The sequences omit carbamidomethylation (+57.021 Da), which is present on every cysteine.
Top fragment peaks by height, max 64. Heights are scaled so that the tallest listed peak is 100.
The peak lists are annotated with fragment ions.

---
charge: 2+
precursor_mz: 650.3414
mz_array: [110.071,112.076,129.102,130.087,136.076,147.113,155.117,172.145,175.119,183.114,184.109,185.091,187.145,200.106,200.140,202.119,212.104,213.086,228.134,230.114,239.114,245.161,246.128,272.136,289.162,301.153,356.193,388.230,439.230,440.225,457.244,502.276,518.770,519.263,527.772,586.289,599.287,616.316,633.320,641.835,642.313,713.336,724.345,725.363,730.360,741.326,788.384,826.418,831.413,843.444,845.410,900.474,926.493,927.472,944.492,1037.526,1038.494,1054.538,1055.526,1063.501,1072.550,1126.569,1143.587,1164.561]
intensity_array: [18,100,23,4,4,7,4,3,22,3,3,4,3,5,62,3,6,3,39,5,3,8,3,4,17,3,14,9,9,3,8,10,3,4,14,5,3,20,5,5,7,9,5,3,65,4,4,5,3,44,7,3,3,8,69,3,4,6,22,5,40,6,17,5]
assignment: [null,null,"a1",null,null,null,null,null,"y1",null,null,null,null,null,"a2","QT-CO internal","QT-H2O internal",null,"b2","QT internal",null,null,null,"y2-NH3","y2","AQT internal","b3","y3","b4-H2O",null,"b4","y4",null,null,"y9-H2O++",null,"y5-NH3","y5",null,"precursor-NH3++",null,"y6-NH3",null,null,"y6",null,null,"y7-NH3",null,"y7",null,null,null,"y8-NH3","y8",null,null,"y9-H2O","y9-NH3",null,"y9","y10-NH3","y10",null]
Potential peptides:
* K(fo)AQTLNNNVNR, probability 90%
Molecular formula: C52H90N20O19 | Error: -0.7 ppm | Bonds covered: 10 of 10 | From protein: Laminin subunit alpha-3 (LAMA3, Q16787) | Protein positions: 1915-1925 | Protein's organism: Homo sapiens | Measured neutral mass: 1298.668 Da | Order not shown by the fragments: none

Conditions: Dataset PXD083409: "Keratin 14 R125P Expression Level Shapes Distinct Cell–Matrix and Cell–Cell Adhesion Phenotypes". Organism: Homo sapiens. The study asks how the expression level of the dominant keratin 14 R125P mutation, which causes epidermolysis bullosa simplex, reshapes the adhesome and matrisome. Integrin adhesion complexes were isolated from isogenic human keratinocyte lines expressing defined ratios of wild-type and mutant K14 and quantified by label-free spectral-count proteomics. The sample: material: integrin adhesion complexes from keratinocytes; time: 72 h culture; extract: DTBP-crosslinked integrin adhesion complex isolation, in-gel trypsin digestion. The enzyme used for digestion was trypsin. The peptides were measured on Q Exactive HF.